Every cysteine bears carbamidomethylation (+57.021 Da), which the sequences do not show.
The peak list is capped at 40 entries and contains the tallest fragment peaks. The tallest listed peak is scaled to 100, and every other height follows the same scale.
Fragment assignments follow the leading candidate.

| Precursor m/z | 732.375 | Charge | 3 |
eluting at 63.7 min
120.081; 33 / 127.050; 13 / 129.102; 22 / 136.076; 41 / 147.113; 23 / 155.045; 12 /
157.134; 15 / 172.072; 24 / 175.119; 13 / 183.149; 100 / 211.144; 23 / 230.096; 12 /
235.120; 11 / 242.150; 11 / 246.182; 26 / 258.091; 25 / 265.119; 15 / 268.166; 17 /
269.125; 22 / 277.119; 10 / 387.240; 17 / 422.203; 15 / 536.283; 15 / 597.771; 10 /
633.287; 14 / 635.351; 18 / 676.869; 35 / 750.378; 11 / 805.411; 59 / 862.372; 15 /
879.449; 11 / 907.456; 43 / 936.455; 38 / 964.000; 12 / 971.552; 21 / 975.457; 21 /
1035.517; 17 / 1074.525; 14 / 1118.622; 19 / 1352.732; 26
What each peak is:
mz,ion
147.113,y1
246.182,y2
971.552,y9
1118.622,y10
1352.732,y12
676.869,y12++
805.411,y14++
907.456,y16++
964.000,y17++
172.072,b2
269.125,b3
129.102,y1-H2O
155.045,b2-NH3
422.203,b5-NH3
183.149,internal PI-CO
211.144,internal PI
230.096,internal PC-CO
235.120,internal PH
258.091,internal PC
268.166,internal PIG
120.081,immonium F
ID: GNPIGFPCPHFAQINEAVVK
Posterior probability: 90%
Modified residues: only the fixed ones
Share of listed intensity explained: 65%
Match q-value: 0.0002
Stretches of unproven order: G1-N2, G5-F6, P7-C8, P9-H10, A12-V18
Probable co-eluting peptide: ALGADVWDVPTYR (2+, m/z 731.87): y1 175.119, b3 242.150, y4 536.283, y5 635.351, y6 750.378, y7 936.455

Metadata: Proteins were digested with trypsin. Data were collected with HCD fragmentation on Orbitrap Exploris 480.